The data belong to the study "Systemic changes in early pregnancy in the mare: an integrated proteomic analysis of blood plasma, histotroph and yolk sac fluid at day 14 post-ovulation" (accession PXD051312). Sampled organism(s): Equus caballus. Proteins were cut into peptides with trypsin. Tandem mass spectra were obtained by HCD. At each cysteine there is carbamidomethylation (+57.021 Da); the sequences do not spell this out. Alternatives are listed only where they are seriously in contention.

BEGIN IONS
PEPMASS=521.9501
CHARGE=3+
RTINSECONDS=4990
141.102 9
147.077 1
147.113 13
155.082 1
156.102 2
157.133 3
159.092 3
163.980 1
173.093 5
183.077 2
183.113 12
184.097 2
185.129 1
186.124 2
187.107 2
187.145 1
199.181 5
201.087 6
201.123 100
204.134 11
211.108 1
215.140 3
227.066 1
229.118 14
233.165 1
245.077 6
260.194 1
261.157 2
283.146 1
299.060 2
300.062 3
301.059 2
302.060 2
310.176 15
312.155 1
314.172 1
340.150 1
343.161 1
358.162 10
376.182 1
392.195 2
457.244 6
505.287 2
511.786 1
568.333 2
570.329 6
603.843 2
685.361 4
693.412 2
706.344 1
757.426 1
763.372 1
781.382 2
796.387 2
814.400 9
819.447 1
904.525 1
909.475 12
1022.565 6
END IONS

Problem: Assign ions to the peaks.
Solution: 147.113 y1, 157.133 int AL-CO, 173.093 int EA-CO, 183.077 int EA-H2O, 185.129 int AL, 186.124 y2-H2O, 187.107 y2-NH3, 187.145 int IT-CO, 201.087 int EA, 201.123 a2, 204.134 y2, 211.108 b2-H2O, 215.140 int IT, 229.118 b2, 314.172 int LEA, 340.150 b3-H2O, 358.162 b3, 511.786 y9++, 568.333 y10++, 603.843 y11++, 693.412 y6, 909.475 y8, 1022.565 y9

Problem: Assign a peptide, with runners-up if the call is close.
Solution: DLEALITDRSFVGK (confident)

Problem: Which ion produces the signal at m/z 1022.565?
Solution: The identity of the m/z 1022.565 peak is y9: the last 9 residues (ITDRSFVGK), charge 1+.

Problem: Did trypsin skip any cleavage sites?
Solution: 1, namely after R9.

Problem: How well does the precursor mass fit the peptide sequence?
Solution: By calculation the m/z is 521.9508, which means an error of -1.2 ppm.